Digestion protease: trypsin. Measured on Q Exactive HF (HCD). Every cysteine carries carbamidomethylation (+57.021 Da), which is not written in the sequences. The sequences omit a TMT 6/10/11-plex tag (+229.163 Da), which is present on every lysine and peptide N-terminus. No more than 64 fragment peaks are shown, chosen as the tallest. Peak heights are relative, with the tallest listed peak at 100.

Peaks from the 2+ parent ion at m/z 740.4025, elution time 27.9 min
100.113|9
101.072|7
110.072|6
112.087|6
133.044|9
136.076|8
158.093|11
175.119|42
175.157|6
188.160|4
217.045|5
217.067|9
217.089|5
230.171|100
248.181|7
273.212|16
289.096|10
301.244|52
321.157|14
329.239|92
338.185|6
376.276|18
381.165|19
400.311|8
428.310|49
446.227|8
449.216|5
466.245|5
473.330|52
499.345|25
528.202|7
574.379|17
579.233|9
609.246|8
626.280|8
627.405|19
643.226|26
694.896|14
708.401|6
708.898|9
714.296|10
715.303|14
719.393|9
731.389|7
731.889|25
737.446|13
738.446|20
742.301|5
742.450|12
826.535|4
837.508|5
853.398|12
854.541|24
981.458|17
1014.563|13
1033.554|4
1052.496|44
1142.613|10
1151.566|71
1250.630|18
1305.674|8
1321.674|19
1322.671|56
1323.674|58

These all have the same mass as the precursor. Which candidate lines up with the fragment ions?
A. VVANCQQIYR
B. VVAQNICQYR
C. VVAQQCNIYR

Choice B, VVAQNICQYR.

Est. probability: 99%
Annotated peaks: imm(Q) = 101.072; imm(R-NH3) = 112.087; imm(C(cam)) = 133.044; imm(Y) = 136.076; y1-NH3 = 158.093; y1 = 175.119; cleaved tag = 230.171; internal CQ = 289.096; a1 = 301.244; y2-NH3 = 321.157; b1 = 329.239; y2 = 338.185; a2 = 400.311; b2 = 428.310; y3-NH3 = 449.216; y3 = 466.245; b3 = 499.345; y4-NH3 = 609.246; y4 = 626.280; b4 = 627.405; parent-H2O(2+) = 731.389; parent-NH3(2+) = 731.889; a6 = 826.535; b6-NH3 = 837.508; y6 = 853.398; b6 = 854.541; y7 = 981.458; b7 = 1014.563; y8 = 1052.496; b8 = 1142.613; y9 = 1151.566; b9 = 1305.674